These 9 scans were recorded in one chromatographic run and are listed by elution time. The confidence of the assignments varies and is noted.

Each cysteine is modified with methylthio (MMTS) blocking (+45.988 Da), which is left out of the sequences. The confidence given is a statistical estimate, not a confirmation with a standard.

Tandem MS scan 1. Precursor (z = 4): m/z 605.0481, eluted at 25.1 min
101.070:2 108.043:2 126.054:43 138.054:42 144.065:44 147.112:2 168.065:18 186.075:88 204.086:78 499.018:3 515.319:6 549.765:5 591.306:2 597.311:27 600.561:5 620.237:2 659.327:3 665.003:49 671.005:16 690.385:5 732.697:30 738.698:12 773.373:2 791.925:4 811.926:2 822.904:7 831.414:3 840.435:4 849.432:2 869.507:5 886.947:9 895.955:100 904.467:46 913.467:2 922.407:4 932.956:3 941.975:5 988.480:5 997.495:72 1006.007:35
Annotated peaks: none
Plausible peptides: no peptide assigned
Precursor neutral mass: 2416.163 Da

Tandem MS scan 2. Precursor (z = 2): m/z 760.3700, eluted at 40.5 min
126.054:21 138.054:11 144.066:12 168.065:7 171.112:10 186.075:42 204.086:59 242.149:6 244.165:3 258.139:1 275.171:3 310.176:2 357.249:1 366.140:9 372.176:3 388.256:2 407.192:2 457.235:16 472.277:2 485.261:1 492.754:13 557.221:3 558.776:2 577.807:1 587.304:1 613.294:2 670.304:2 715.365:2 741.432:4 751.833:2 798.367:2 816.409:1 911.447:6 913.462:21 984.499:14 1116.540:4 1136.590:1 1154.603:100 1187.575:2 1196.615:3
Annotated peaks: 244.165 y2; 357.249 y3; 472.277 y4; 587.304 y5; 715.365 y6; 816.409 y7; 913.462 y8; 457.235 y8^2; 984.499 y9; 492.754 y9^2; 171.112 b2; 242.149 b3; 798.367 b8; 911.447 b9; 138.054 ox HexNAc fragment; 144.066 ox HexNAc fragment; 168.065 ox HexNAc-2H2O; 186.075 ox HexNAc-H2O; 204.086 ox HexNAc; 366.140 ox HexHexNAc; 577.807 Y0^2; 1154.603 Y0; 557.221 int. PTQDD; 670.304 int. PTQDDL
Plausible peptides:
- AVAPT[+365.1322]QDDLPK | 90%
Cleavages seen: 8 of 10
Protein: Aspartyl protease inhibitor (HPBE_LOCUS8003, A0A183FL91)
Protein positions: 100-110
Species: Heligmosomoides polygyrus
Precursor neutral mass: 1518.725 Da

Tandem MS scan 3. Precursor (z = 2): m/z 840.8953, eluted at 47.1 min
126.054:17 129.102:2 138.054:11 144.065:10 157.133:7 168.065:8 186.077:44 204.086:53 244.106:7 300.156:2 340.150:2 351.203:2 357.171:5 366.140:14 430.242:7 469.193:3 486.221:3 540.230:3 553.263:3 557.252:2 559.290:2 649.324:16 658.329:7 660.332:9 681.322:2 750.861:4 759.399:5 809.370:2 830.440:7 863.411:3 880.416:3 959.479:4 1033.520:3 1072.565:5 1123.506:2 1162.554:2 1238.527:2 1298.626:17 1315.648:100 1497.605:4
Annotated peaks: 430.242 y4; 559.290 y5; 660.332 y6; 759.399 y7; 830.440 y8; 959.479 y9; 1072.565 y10; 486.221 b4; 557.252 b5; 340.150 b3-NH3; 469.193 b4-NH3; 540.230 b5-NH3; 138.054 ox HexNAc fragment; 144.065 ox HexNAc fragment; 168.065 ox HexNAc-2H2O; 186.077 ox HexNAc-H2O; 204.086 ox HexNAc; 366.140 ox HexHexNAc; 658.329 Y0^2; 1315.648 Y0; 300.156 int. EAV
Plausible peptides:
- QDLEAVTEPSAR with O-linked sugar of composition HexNAc1Hex1 (+365.132 Da) (unlocalised) | 90%
Precursor neutral mass: 1679.776 Da

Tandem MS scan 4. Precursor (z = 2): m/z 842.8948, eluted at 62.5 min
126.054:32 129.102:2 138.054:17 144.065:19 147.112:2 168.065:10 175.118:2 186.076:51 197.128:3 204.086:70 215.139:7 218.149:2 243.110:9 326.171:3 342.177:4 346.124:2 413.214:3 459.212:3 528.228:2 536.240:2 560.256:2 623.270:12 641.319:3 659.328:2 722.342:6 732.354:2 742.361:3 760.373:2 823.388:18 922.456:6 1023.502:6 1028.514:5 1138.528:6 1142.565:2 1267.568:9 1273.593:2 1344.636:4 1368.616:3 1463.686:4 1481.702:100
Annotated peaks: 147.112 y1; 536.240 y4; 623.270 y5; 722.342 y6; 823.388 y7; 922.456 y8; 1023.502 y9; 1138.528 y10; 1267.568 y11; 1368.616 y12; 215.139 b2; 459.212 b4; 560.256 b5; 659.328 b6; 760.373 b7; 129.102 y1-H2O; 197.128 b2-H2O; 326.171 b3-H2O; 641.319 b6-H2O; 742.361 b7-H2O; 138.054 ox HexNAc fragment; 144.065 ox HexNAc fragment; 168.065 ox HexNAc-2H2O; 186.076 ox HexNAc-H2O; 204.086 ox HexNAc; 1481.702 Y0; 346.124 int. TED
Plausible peptides:
- LTEDTVTVSEMEK with O-linked sugar of composition HexNAc1 (+203.079 Da); the site is not settled | 90%
Precursor neutral mass: 1683.775 Da

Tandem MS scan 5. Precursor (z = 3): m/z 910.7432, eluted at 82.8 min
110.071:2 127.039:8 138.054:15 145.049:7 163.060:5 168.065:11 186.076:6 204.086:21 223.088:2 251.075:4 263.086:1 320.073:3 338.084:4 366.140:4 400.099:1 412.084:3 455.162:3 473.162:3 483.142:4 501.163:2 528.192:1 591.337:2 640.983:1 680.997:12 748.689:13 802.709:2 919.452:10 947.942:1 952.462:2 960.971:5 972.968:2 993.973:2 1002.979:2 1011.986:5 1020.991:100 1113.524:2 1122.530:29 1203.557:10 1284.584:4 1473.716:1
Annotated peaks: none
Plausible peptides: none found
Precursor neutral mass: 2729.208 Da

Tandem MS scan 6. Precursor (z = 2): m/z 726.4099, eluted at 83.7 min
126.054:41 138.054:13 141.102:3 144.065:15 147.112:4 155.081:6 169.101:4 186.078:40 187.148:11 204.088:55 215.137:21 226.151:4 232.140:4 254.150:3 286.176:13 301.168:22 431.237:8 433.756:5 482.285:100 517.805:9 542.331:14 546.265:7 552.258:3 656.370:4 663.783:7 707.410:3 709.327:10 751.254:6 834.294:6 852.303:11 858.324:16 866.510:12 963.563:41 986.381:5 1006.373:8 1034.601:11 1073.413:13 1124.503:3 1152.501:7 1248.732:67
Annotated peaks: 147.112 y1; 542.331 y6; 656.370 y7; 866.510 y9; 433.756 y9^2; 963.563 y10; 482.285 y10^2; 1034.601 y11; 517.805 y11^2; 215.137 b2; 286.176 b3; 707.410 b7; 138.054 ox HexNAc fragment; 144.065 ox HexNAc fragment; 186.078 ox HexNAc-H2O; 204.088 ox HexNAc; 1248.732 Y0; 155.081 int. PG
Plausible peptides:
- T[+203.0794]LAPPLNPGGALK | 90%
Cleavages seen: 6 of 12
Protein: ALMS_motif domain-containing protein (HPBE_LOCUS16283, A0A3P8EE50)
Protein positions: 656-668
Species: Heligmosomoides polygyrus
Precursor neutral mass: 1450.805 Da

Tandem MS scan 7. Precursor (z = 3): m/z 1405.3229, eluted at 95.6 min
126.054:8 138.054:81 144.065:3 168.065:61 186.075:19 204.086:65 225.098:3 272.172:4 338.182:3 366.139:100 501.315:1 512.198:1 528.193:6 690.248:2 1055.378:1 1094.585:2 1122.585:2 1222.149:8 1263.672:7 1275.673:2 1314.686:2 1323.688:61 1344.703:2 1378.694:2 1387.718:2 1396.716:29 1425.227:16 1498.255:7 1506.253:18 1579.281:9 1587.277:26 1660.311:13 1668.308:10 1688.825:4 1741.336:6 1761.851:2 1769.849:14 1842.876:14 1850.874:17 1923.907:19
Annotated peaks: 272.172 y2; 501.315 y4; 1094.585 y9; 225.098 b2; 338.182 b3; 1122.585 b12; 138.054 ox HexNAc fragment; 144.065 ox HexNAc fragment; 168.065 ox HexNAc-2H2O; 186.075 ox HexNAc-H2O; 204.086 ox HexNAc; 366.139 ox HexHexNAc; 512.198 ox HexHexNAcFuc; 528.193 ox Hex2HexNAc; 1222.149 Y0^2; 1323.688 Y1^2; 1396.716 Y1+Fuc^2; 1425.227 Y2^2; 1498.255 Y2+Fuc^2; 1506.253 Y3^2; 1587.277 Y4^2; 1668.308 Y5^2
Plausible peptides:
- SHIASGTGGQIIN[+1768.6395]LTSEYITKPR at M+2 | 90%
Cleavages seen: 6 of 22
Protein: FAD_binding_3 domain-containing protein (HPBE_LOCUS4732, A0A183FED7)
Protein positions: 89-111
Species: Heligmosomoides polygyrus
Precursor neutral mass: 4212.947 Da (M+2 peak)

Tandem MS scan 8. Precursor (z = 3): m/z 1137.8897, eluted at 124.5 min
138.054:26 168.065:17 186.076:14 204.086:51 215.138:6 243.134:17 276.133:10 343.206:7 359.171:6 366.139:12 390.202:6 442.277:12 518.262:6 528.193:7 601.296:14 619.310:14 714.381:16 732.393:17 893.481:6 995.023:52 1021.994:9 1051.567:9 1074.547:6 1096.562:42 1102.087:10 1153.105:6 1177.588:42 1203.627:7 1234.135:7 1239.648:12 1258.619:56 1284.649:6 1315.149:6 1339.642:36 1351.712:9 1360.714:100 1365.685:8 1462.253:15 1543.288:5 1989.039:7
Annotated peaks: 343.206 y3; 442.277 y4; 893.481 y17^2; 243.134 b2; 390.202 b3; 518.262 b4; 619.310 b5; 732.393 b6; 601.296 b5-H2O; 714.381 b6-H2O; 215.138 a2; 138.054 ox HexNAc fragment; 168.065 ox HexNAc-2H2O; 186.076 ox HexNAc-H2O; 204.086 ox HexNAc; 366.139 ox HexHexNAc; 528.193 ox Hex2HexNAc; 1360.714 Y1^2; 1462.253 Y2^2; 1543.288 Y3^2; 276.133 int. FQ
Plausible peptides:
- LEFQTLPVGSLPHLN[+892.3172]VTNDVPAR at M+2 | 90%
Cleavages seen: 7 of 22
Protein: Apple domain-containing protein (HPBE_LOCUS4672, A0A183FE94)
Protein positions: 3901-3923
Species: Heligmosomoides polygyrus
Precursor neutral mass: 3410.647 Da (M+2 peak)

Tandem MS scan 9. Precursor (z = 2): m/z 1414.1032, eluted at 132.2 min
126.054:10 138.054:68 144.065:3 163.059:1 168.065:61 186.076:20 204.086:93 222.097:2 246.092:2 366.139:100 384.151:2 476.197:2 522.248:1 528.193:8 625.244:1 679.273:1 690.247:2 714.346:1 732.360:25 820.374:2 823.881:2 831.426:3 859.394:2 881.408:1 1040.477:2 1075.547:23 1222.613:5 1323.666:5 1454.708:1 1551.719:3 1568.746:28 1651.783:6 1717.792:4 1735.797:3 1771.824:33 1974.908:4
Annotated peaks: 732.360 y6; 831.426 y7; 1075.547 y9; 1222.613 y10; 1323.666 y11; 1454.708 y12; 246.092 b2; 714.346 y6-H2O; 476.197 b4-H2O; 820.374 b7-NH3; 138.054 ox HexNAc fragment; 144.065 ox HexNAc fragment; 168.065 ox HexNAc-2H2O; 186.076 ox HexNAc-H2O; 204.086 ox HexNAc; 366.139 ox HexHexNAc; 528.193 ox Hex2HexNAc; 1568.746 Y0; 1771.824 Y1; 1974.908 Y2
Plausible peptides:
- N[+1257.4494]MTFPFVPIMEDK at M+1 | 90%
Cleavages seen: 6 of 12
Protein: Carboxylic ester hydrolase (ACE-1, F6LW93)
Protein positions: 311-323
Species: Heligmosomoides polygyrus
Precursor neutral mass: 2826.192 Da (M+1 peak)

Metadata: Sample organism: Heligmosomoides polygyrus bakeri. Protein digestion was performed with trypsin. Measurements were performed with LTQ Orbitrap Elite as the instrument.